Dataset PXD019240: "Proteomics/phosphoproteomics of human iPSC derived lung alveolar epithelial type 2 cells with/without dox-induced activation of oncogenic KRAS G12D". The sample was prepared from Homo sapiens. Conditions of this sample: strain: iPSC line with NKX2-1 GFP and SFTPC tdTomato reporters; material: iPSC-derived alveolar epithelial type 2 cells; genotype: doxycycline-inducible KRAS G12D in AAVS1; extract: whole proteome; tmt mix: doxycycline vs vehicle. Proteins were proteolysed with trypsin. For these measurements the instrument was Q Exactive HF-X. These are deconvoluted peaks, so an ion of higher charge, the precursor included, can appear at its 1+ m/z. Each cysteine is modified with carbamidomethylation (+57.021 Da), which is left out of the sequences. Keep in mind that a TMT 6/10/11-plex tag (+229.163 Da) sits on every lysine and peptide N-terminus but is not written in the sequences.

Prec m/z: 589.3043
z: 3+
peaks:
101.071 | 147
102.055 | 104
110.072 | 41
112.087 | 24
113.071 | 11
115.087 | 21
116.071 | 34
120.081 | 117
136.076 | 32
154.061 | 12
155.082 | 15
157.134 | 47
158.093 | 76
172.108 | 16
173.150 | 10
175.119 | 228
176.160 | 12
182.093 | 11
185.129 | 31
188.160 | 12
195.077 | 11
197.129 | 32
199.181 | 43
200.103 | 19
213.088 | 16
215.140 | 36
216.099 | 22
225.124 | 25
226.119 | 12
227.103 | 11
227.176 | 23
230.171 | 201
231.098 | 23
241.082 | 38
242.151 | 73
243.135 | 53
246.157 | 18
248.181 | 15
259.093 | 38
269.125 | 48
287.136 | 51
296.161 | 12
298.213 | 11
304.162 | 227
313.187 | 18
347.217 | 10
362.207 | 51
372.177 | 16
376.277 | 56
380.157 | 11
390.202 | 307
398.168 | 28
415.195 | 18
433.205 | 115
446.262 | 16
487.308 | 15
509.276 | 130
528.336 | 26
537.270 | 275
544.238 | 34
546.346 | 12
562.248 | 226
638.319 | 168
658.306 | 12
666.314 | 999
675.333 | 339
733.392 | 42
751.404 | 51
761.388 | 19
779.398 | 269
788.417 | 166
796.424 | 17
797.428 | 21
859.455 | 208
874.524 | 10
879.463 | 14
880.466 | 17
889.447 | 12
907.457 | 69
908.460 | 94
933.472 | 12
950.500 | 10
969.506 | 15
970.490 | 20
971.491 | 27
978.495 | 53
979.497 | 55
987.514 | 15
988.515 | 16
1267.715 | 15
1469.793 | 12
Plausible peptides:
1. CFELQALLEEER | 0.99
Mods: only the fixed ones
Share of listed intensity explained: 86%
Bonds covered: 11 of 11
Protein match: Sarcolemmal membrane-associated protein (SLMAP, Q14BN4)
Location: 520-531
Organism: Homo sapiens
Precursor neutral mass: 1764.891 Da
Labelled peaks: 175.119 y1 | 304.162 y2 | 433.205 y3 | 562.248 y4 | 675.333 y5 | 788.417 y6 | 859.455 y7 | 987.514 y8 | 390.202 b1 | 537.270 b2 | 666.314 b3 | 779.398 b4 | 907.457 b5 | 978.495 b6 | 158.093 y1-NH3 | 287.136 y2-NH3 | 415.195 y3-H2O | 544.238 y4-H2O | 658.306 y5-NH3 | 969.506 y8-H2O | 970.490 y8-NH3 | 761.388 b4-H2O | 889.447 b5-H2O | 362.207 a1 | 509.276 a2 | 638.319 a3 | 751.404 a4 | 879.463 a5 | 950.500 a6 | 157.134 int. AL-CO | 172.108 int. QA-CO | 185.129 int. AL | 199.181 int. LL-CO | 200.103 int. QA | 215.140 int. EL-CO | 225.124 int. EL-H2O | 227.176 int. LL | 231.098 int. EE-CO | 241.082 int. EE-H2O | 242.151 int. LQ | 243.135 int. EL | 259.093 int. EE | 298.213 int. ALL | 313.187 int. LQA | 372.177 int. LEE | 101.071 Q immonium | 102.055 E immonium | 112.087 R-NH3 immonium | 120.081 F immonium | 230.171 tag ion | 979.497 b6 isotope | 988.515 y8 isotope